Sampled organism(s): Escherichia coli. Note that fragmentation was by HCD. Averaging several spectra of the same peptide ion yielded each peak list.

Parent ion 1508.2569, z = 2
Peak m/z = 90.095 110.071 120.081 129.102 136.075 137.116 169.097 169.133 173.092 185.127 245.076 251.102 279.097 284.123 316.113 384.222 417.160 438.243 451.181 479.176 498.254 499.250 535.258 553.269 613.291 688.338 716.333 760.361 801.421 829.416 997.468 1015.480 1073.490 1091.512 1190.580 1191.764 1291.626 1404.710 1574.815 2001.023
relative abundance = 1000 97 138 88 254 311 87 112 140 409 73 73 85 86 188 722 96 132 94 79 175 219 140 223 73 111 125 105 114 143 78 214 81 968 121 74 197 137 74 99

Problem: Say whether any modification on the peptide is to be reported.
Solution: Yes, the following: a heavy SILAC label on K1 and a heavy SILAC label on R27.

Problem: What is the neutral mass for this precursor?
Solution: Neutral mass = 2 × (m/z − 1.00728) = 3014.499 Da.

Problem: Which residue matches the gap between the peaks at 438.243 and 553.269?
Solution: A residue mass of 115.027, that of aspartate (D), matches the observed gap of 115.026.

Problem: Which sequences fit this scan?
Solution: K(+8)TAEDYLGEPVTEAVITVPAYFNDAQR(+10)
How sure: high, 99%

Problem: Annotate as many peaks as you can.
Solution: 185.127: y1 | 384.222: y3 | 499.250: y4 | 613.291: y5 | 760.361: y6 | 1091.512: y9 | 1190.580: y10 | 1291.626: y11 | 1404.710: y12 | 1574.815: y14 | 2001.023: y18 | 438.243: b4 | 553.269: b5 | 716.333: b6 | 829.416: b7 | 1015.480: b9 | 535.258: b5-H2O | 997.468: b9-H2O | 688.338: a6 | 801.421: a7 | 169.097: PA internal | 173.092: TA internal | 245.076: ED internal | 251.102: DY-CO internal | 279.097: DY internal | 284.123: GEP internal | 316.113: AED internal | 417.160: TAED internal | 479.176: AEDY internal | 498.254: PVTEA internal | 120.081: immonium F | 136.075: immonium Y

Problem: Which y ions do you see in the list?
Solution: y1, y3, y4, y5, y6, y9, y10, y11, y12, y14 and y18.

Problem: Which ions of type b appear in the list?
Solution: b4, b5, b6, b7 and b9.